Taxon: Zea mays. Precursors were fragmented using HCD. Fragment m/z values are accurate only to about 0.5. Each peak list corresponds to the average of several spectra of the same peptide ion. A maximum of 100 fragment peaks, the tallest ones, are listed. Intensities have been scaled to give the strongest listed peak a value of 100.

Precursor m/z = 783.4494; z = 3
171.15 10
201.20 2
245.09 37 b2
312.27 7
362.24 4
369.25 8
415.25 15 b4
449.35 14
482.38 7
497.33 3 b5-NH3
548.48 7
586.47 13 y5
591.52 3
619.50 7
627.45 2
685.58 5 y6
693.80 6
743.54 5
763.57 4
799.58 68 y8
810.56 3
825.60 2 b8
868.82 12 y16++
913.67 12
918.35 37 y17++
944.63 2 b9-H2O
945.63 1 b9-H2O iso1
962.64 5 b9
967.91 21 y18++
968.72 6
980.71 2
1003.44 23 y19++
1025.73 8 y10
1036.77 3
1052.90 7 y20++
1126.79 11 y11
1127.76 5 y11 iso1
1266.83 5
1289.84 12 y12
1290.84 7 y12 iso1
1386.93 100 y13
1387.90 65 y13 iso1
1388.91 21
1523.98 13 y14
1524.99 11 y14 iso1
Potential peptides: {"EDVAVVLVHPYTILGGVQGLLR": "99%"}
Bond coverage: 13 of 21